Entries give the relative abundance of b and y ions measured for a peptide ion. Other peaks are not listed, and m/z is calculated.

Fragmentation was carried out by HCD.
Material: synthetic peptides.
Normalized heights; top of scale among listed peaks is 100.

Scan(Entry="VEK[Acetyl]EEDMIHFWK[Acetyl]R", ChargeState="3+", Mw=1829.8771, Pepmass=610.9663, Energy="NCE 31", mz=[175.119, 229.118, 345.224, 399.224, 408.219, 464.761, 530.281, 531.304, 587.795, 652.316, 678.372, 716.838, 772.336, 801.890, 815.431, 866.412, 928.515, 1059.556, 1174.583, 1303.625, 1432.668], abundance=[20, 37, 12, 18, 47, 6, 16, 51, 22, 36, 85, 77, 2, 84, 100, 24, 24, 12, 12, 14, 10], ann=["y1+", "b2+", "y2+", "b3+", "y5++", "y6++", "y7++", "y3+", "y8++", "y9++", "y4+", "y10++", "b6+", "y11++", "y5+", "y12++", "y6+", "y7+", "y8+", "y9+", "y10+"])

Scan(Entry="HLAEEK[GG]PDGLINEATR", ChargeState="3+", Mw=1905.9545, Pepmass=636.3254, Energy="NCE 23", mz=[175.119, 251.150, 347.204, 411.709, 451.230, 460.235, 476.246, 517.749, 543.283, 546.259, 580.273, 590.289, 602.801, 659.344, 664.352, 703.373, 716.365, 728.873, 780.886, 816.457, 822.410, 828.913, 873.479, 885.455, 988.506, 1085.559], abundance=[6, 41, 9, 50, 7, 8, 13, 40, 100, 12, 18, 66, 50, 35, 15, 60, 5, 7, 5, 11, 58, 44, 39, 12, 10, 64], ann=["y1+", "b2+", "y3+", "b6++", "b4+", "b7++", "y4+", "b8++", "y10++", "b9++", "b5+", "y5+", "b10++", "b11++", "y11++", "y6+", "b12++", "y12++", "b13++", "y7+", "b6+", "y14++", "y8+", "y15++", "y9+", "y10+"])

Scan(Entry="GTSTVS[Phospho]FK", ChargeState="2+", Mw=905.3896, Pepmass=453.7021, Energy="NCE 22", mz=[147.113, 159.076, 246.108, 294.181, 374.667, 425.191, 461.180, 560.248, 661.296, 748.328], abundance=[8, 44, 2, 7, 16, 4, 15, 13, 21, 100], ann=["y1+", "b2+", "b3+", "y2+", "y6++", "y7++", "y3+", "y4+", "y5+", "y6+"])

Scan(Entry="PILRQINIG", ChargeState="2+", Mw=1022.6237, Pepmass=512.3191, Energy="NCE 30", mz=[189.123, 211.144, 303.166, 304.698, 324.228, 361.240, 418.261, 474.803, 480.329, 608.388, 700.410, 721.472, 813.494, 835.515, 926.578], abundance=[17, 18, 2, 7, 3, 12, 100, 10, 5, 9, 5, 23, 34, 78, 7], ann=["y2+", "b2+", "y3+", "b5++", "b3+", "b6++", "b7++", "b8++", "b4+", "b5+", "y6+", "b6+", "y7+", "b7+", "y8+"])

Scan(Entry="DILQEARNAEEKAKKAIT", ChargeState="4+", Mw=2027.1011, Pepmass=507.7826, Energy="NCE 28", mz=[120.066, 229.118, 342.202, 444.779, 477.276, 520.290, 562.976, 600.671, 779.931], abundance=[3, 9, 1, 2, 2, 5, 24, 100, 1], ann=["y1+", "b2+", "b3+", "y8++", "y13+++", "y14+++", "y15+++", "y16+++", "y14++"])

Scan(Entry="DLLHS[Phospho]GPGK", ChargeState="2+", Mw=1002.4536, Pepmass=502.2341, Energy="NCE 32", mz=[147.113, 204.134, 229.118, 301.187, 331.637, 342.202, 358.208, 388.179, 444.721, 479.261, 525.207, 646.260, 662.266, 775.350, 857.355], abundance=[40, 19, 100, 19, 54, 5, 45, 62, 27, 12, 27, 3, 30, 36, 8], ann=["y1+", "y2+", "b2+", "y3+", "y6++", "b3+", "y4+", "y7++", "y8++", "b4+", "y5+", "b5+", "y6+", "y7+", "b8+"])

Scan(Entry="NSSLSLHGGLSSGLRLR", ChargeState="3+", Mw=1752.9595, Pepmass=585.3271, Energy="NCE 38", mz=[175.119, 202.082, 288.203, 289.114, 394.741, 444.304, 479.793, 508.304, 576.833, 633.375, 676.891, 701.442, 733.434, 776.950, 788.474, 820.466, 958.579, 1015.601, 1152.660], abundance=[37, 31, 6, 5, 3, 2, 12, 80, 100, 30, 67, 3, 22, 26, 5, 14, 4, 15, 2], ann=["y1+", "b2+", "y2+", "b3+", "y7++", "y3+", "y9++", "y10++", "y11++", "y12++", "y13++", "y6+", "y14++", "y15++", "y7+", "y16++", "y9+", "y10+", "y11+"])